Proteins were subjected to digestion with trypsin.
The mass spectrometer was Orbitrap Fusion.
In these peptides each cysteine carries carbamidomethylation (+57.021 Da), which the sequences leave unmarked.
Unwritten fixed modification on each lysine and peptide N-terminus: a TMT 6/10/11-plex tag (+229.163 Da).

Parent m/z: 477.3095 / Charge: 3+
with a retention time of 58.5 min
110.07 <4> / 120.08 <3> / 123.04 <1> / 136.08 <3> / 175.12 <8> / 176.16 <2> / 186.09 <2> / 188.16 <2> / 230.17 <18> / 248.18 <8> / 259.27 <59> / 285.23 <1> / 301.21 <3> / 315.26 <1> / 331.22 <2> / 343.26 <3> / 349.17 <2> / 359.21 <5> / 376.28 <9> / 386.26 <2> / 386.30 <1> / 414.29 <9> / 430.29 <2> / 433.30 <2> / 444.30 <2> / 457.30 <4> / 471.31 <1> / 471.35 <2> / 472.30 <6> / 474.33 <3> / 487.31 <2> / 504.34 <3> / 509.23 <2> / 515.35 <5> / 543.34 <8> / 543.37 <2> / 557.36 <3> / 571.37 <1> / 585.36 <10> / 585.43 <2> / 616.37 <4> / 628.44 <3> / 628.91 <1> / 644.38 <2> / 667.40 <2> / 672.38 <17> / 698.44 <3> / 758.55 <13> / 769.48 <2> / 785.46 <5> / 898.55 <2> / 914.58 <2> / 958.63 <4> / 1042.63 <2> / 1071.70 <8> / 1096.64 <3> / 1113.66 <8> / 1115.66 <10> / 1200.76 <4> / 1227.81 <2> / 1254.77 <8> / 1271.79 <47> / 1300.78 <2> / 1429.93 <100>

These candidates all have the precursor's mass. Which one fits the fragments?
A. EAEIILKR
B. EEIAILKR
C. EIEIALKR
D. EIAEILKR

Choice D (EIAEILKR). Match counts for b and y ions: 7 for A, 7 for B, 7 for C and 11 for D.

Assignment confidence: very high
Fragment matches:
175.12: y1
758.55: y4
444.30: y5++
958.63: y6
1071.70: y7
359.21: b1
472.30: b2
543.34: b3
672.38: b4
785.46: b5
898.55: b6
515.35: y2-NH3
628.44: y3-NH3
331.22: a1
644.38: a4
471.31: p-H2O+++
230.17: whole tag